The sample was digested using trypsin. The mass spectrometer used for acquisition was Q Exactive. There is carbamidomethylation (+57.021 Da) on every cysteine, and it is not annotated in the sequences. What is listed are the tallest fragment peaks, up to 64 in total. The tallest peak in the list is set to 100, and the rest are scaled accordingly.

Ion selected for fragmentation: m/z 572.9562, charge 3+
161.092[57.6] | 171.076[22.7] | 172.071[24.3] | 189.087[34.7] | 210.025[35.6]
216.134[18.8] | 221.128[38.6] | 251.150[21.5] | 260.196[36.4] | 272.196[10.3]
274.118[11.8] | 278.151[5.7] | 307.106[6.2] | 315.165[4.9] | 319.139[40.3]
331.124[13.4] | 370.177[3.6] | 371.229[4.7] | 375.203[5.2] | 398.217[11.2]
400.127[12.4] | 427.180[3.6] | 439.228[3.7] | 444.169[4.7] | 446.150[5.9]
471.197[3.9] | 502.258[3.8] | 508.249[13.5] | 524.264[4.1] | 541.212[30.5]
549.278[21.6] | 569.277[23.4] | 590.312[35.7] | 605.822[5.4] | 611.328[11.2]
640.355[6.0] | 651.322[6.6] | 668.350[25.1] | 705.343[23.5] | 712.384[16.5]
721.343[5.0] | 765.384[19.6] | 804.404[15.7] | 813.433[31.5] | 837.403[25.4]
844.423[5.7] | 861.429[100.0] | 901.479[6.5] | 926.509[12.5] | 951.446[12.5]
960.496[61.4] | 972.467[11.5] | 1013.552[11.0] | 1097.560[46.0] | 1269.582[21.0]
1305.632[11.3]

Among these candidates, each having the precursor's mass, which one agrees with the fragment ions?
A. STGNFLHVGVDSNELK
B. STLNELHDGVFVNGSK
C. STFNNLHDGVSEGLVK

Candidate A. Matched b and y ion counts: 10 for A, 2 for B and 1 for C.

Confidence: secure, 99%
What each peak is:
- a2, 161.092
- b2-H2O, 171.076
- int GN, 172.071
- b2, 189.087
- int LH, 251.150
- y2, 260.196
- int GNF, 319.139
- int SNE, 331.124
- b7-H2O 2+, 370.177
- y3-H2O, 371.229
- int NFL, 375.203
- int FLH, 398.217
- int DSNE, 446.150
- y10 2+, 549.278
- y5, 590.312
- y11 2+, 605.822
- y6, 705.343
- y7, 804.404
- y8, 861.429
- y9, 960.496
- y10, 1097.560